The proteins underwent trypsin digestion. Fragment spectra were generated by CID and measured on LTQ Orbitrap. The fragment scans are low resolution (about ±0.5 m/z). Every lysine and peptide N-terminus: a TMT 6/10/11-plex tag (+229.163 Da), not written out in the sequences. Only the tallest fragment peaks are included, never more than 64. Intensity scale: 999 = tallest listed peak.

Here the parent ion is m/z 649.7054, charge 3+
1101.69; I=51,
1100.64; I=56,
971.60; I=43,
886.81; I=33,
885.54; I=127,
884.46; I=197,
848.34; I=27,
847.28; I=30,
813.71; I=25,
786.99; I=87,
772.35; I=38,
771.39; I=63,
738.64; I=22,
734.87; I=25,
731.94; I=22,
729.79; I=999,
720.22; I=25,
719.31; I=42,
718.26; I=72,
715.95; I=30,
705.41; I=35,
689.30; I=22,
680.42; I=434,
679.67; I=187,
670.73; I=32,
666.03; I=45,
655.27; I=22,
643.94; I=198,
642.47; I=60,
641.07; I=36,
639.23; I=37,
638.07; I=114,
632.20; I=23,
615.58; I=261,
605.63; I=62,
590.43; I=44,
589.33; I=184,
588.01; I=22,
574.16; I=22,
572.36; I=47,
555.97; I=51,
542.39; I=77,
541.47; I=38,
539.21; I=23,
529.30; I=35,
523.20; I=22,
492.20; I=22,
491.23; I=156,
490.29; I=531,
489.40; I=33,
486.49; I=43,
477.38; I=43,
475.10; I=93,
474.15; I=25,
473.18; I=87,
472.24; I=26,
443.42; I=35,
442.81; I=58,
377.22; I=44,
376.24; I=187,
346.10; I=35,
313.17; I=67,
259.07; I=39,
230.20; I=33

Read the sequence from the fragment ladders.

The precursor at m/z 649.7054, charge 3+, has a neutral mass of 1946.094 Da.

y fragments, read from the C-terminus, starting with one water and one proton (19.018):
y1 376.24: +357.22 = K(+229.16)
y2 490.29: +114.05 = N
y3 589.33: +99.04 = V
Remaining mass between the last y ion and MH+: 1357.77 = a gap of unknown composition

Reading from the N-terminal end, the b series starts at a proton (1.007):
b? 529.30: +528.29 = tentatively L/I + W, after taking off the terminal +229.16, order unknown
b? 642.47: +113.17 = L/I
b? 771.39: +128.92 = E
b? 884.46: +113.07 = L/I
b? 971.60: +87.14 = S
b? 1100.64: +129.04 = E

The complement of y 589.33 lies 258.14 from b 1100.64: a gap consistent with E + E

Result: <528.29>LELSE<258.14>VNK, incomplete where a mass is shown. Leu and Ile weigh the same, so both are written L.

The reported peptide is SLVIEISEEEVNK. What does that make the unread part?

[TMT6plex]-SLV accounts for the 528.29 gap (calc. 528.347).
EE accounts for the 258.14 gap (calc. 258.085).
Total: 1946.098 Da calculated, 1946.094 Da from the precursor.

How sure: 0.99
Peaks accounted for: 376.24 y(1); 377.22 y(1) iso1; 442.81 b(6) 2+; 472.24 y(2)-H2O; 473.18 y(2)-NH3; 474.15 y(2)-NH3 iso1; 490.29 y(2); 491.23 y(2) iso1; 529.30 b(3); 572.36 y(3)-NH3; 589.33 y(3); 590.43 y(3) iso1; 615.58 b(9) 2+; 642.47 b(4); 643.94 p-H2O 3+; 679.67 b(10) 2+; 729.79 b(11) 2+; 771.39 b(5); 772.35 b(5) iso1; 884.46 b(6); 885.54 b(6) iso1; 971.60 b(7); 1100.64 b(8)